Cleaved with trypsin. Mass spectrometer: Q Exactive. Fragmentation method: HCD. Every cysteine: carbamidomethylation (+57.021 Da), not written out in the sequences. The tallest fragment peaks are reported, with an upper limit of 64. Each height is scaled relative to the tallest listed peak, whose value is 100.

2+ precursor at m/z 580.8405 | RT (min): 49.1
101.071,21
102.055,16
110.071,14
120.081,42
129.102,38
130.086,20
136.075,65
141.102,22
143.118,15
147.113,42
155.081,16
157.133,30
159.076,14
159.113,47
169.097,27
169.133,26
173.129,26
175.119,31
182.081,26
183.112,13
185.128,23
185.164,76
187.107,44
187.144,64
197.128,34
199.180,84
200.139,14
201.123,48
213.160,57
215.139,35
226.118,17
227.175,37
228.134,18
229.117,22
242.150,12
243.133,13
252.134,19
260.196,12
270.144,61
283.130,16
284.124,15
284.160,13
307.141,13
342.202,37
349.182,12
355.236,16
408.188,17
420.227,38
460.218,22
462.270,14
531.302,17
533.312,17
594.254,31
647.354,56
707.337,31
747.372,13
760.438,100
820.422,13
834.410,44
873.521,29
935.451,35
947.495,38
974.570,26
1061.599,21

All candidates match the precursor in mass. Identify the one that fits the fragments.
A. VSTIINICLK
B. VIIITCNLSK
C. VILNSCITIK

A

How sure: almost certain
Ions assigned: y1-H2O (129.102) | y1-NH3 (130.086) | y1 (147.113) | a2 (159.113) | b2-H2O (169.097) | b2 (187.107) | y2 (260.196) | b3-H2O (270.144) | y3 (420.227) | y9^2+ (531.302) | y4 (533.312) | y5 (647.354) | y6 (760.438) | y7 (873.521) | y8 (974.570) | y9 (1061.599)